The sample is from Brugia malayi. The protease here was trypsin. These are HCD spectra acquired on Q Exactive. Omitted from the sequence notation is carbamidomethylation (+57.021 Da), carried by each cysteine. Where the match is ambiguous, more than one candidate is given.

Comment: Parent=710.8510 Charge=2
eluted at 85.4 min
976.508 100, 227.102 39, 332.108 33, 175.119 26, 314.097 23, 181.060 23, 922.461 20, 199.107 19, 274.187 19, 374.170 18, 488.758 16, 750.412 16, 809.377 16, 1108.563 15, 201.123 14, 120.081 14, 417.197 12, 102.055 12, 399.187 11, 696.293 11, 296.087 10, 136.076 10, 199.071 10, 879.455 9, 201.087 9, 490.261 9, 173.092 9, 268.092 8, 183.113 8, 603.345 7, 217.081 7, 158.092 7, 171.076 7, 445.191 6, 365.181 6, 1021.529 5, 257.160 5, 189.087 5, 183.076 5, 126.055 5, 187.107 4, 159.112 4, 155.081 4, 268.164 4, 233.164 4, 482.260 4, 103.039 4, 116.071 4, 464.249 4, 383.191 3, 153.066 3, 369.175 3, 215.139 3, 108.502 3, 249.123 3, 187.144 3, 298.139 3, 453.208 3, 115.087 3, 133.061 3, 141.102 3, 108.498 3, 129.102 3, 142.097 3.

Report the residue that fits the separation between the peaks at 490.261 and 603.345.
The step is 113.084; leucine or isoleucine (L/I) has residue mass 113.084 and matches it.

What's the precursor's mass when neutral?
1419.687 Da, calculated as (m/z − 1.00728) × 2.

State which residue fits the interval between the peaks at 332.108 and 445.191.
The peaks are 113.083 apart, matching leucine or isoleucine (L/I) with residue mass 113.084.

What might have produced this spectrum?
ESDIPEFISEVR 99%

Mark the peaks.
ion	m/z
a1	102.06
imm. F	120.08
y1-NH3	158.09
y1	175.12
IS-H2O internal	183.11
a2	189.09
b2-H2O	199.07
PE-CO internal	199.11
IS internal	201.12
b2	217.08
PE internal	227.10
y2-NH3	257.16
y2	274.19
b3-H2O	314.10
b3	332.11
PEF internal	374.17
a4	417.20
b4	445.19
y8++	488.76
y4	490.26
y5	603.35
y6	750.41
y7	879.46
y8	976.51

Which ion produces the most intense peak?
The annotation at m/z 976.508 is y8, which stands for the last 8 residues (PEFISEVR), charge 1+.